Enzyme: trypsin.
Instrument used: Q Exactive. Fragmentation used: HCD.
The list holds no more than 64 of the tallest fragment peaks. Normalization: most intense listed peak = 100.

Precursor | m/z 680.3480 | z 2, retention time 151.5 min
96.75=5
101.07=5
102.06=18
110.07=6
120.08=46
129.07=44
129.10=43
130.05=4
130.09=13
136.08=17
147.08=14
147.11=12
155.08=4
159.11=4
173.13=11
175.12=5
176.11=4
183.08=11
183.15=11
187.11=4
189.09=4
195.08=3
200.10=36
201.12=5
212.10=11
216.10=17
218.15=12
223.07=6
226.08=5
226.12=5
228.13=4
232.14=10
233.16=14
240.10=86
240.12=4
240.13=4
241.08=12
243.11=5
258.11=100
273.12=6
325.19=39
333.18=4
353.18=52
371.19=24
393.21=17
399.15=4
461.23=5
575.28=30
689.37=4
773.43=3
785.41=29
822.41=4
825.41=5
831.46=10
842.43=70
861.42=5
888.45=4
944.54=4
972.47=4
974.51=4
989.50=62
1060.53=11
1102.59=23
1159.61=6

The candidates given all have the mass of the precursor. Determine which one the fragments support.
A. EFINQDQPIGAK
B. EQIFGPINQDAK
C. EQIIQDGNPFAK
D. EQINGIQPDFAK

B
In terms of matched b and y ions, the counts are 2 for A, 11 for B, 6 for C and 7 for D.

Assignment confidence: 99%
Labelled peaks:
101.07 → imm Q
102.06 → a1+
120.08 → imm F
129.10 → y1-H2O+
130.09 → y1-NH3+
147.11 → y1+
155.08 → internal GP
201.12 → y2-NH3+
218.15 → y2+
228.13 → internal IN
240.10 → b2-H2O+
241.08 → b2-NH3+
243.11 → internal NQ
258.11 → b2+
325.19 → internal PIN
353.18 → b3-H2O+
371.19 → b3+
393.21 → y7++
461.23 → y4+
575.28 → b5+
785.41 → b7+
825.41 → y8-NH3+
842.43 → y8+
989.50 → y9+
1102.59 → y10+